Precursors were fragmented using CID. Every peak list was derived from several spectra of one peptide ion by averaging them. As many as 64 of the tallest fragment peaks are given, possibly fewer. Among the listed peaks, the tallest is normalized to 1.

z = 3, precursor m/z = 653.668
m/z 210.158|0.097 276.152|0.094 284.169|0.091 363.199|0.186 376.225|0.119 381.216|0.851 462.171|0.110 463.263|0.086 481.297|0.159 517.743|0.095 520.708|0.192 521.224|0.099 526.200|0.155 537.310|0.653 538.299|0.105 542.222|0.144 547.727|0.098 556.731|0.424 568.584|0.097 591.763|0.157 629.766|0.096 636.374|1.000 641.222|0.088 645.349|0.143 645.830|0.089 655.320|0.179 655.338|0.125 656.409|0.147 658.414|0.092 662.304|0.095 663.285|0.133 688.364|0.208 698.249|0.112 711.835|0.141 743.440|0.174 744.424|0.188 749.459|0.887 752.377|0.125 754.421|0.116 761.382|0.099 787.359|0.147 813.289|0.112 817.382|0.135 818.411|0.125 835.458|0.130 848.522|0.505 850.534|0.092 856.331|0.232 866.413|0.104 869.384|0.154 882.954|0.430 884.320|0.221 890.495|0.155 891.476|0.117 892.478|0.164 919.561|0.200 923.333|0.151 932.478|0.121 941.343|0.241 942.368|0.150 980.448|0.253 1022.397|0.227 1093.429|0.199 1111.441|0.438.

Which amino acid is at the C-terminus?
Lysine, i.e. K.

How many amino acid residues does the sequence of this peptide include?
18 residues.

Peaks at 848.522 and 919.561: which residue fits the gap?
Gap 71.039: alanine (A), residue mass 71.037.

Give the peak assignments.
* 636.374 = y6
* 749.459 = y7
* 381.216 = y3
* 537.310 = y5
* 848.522 = y8
* 1111.441 = b10
* 941.343 = b8
* 856.331 = a7
* 1022.397 = b9-H2O
* 884.320 = b7
* 919.561 = y9
* 1093.429 = b10-H2O
* 520.708 = b9²⁺
* 526.200 = b4
* 923.333 = b8-H2O
* 711.835 = b13²⁺
* 835.458 = y16²⁺
* 698.249 = b6
* 462.171 = b8-H2O²⁺
* 662.304 = b12²⁺
* 284.169 = y2
* 641.222 = b5
* 463.263 = y4-NH3

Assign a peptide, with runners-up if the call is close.
EC(cam)VHDGWGVAVLVGVPHK - 0.99

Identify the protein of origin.
Alcohol dehydrogenase 1 (ADH1, P00333), residues 283 to 300 (other genes whose proteins hold it: 1).

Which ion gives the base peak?
Identity of m/z 636.374: y6 - the last 6 residues (VGVPHK), charge 1+.